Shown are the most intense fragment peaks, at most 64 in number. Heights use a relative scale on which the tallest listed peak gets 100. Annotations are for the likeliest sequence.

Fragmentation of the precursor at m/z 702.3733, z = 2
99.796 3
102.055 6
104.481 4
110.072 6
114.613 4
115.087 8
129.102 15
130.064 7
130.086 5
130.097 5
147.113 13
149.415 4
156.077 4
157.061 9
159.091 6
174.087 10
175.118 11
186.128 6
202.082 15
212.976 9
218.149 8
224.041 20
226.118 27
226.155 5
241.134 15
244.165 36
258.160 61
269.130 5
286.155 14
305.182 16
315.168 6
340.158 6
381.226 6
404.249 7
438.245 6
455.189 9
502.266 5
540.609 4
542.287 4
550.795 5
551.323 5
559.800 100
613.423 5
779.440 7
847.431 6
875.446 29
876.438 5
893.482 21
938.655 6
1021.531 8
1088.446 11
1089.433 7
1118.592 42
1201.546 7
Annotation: 110.072 = imm. H | 129.102 = y1-H2O | 130.086 = y1-NH3 | 147.113 = y1 | 159.091 = imm. W | 226.118 = int. PQ | 226.155 = y2-H2O | 244.165 = y2 | 258.160 = a2 | 286.155 = b2 | 340.158 = int. PQN | 381.226 = y3 | 438.245 = y4 | 455.189 = int. PQND | 502.266 = y9-H2O++ | 550.795 = y10-H2O++ | 551.323 = y5 | 559.800 = y10++ | 779.440 = y7 | 893.482 = y8 | 1021.531 = y9 | 1118.592 = y10
Best candidate: WVPQNDLLGHPK
Estimated confidence: confident
Chemical formula: C65H98N18O17
Calculated mass: 1402.7357 Da
Precursor error: -2.6 ppm
Bonds covered: 9 of 11
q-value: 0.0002
Protein: UDP-glucuronosyltransferase (LOC100138004, E1BBB3)

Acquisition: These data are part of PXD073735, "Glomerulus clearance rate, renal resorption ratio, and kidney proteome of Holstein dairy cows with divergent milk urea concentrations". Source organism: Bos taurus. The sample: strain: German Holstein; material: kidney cortex and medulla; medium: total mixed ration, 15% crude protein. The digesting enzyme was trypsin. The mass spectrometer was Q Exactive HF.